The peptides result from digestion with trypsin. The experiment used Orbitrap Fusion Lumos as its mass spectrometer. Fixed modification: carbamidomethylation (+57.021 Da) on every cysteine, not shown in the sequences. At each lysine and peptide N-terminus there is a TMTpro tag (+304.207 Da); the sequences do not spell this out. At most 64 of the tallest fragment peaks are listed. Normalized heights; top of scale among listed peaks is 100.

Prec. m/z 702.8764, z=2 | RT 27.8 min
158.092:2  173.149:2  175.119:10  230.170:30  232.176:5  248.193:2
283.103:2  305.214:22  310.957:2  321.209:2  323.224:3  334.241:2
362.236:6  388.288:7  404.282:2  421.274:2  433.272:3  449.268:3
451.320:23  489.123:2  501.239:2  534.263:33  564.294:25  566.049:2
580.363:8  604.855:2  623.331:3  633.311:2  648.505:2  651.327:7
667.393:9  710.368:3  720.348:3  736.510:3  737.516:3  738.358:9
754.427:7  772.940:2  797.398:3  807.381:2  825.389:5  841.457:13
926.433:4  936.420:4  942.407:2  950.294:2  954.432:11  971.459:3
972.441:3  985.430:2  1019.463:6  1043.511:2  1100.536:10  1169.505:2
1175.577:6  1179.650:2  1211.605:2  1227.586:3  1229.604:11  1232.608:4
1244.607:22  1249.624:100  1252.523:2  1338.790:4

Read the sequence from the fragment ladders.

Precursor: m/z 702.8764; charge: 2+; neutral mass: 1403.738 Da.

y-ion ladder, read starting at the C-terminus, from H2O plus a proton (19.018):
y1 451.320: +432.302 = K(+304.21)
y2 580.363: +129.043 = E
y3 667.393: +87.030 = S
y4 754.427: +87.034 = S
y5 841.457: +87.030 = S
y7 1043.511: +202.054 = maybe D + S; order not shown
From the final y ion to the whole peptide (MH+): 361.23 = G with the terminal +304.21

b ladder, read from the N-terminal end, beginning with a proton (1.007):
b1 362.236: +361.229 = G with the terminal +304.21
b2 449.268: +87.032 = S
b3 564.294: +115.026 = D
b4 651.327: +87.033 = S
b5 738.358: +87.031 = S
b6 825.389: +87.031 = S
b7 954.432: +129.043 = E
End of the b ladder to MH+ - H2O: 432.30 = K(+304.21)

Spectrum assigned to GSDSSSEK (calc. 1403.739 Da).

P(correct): 0.99
Ion assignments:
305.214 → intact tag
334.241 → a1
362.236 → b1
421.274 → a2
449.268 → b2
451.320 → y1
564.294 → b3
580.363 → y2
623.331 → a4
633.311 → b4-H2O
651.327 → b4
667.393 → y3
710.368 → a5
720.348 → b5-H2O
738.358 → b5
754.427 → y4
797.398 → a6
807.381 → b6-H2O
825.389 → b6
841.457 → y5
926.433 → a7
936.420 → b7-H2O
954.432 → b7
1043.511 → y7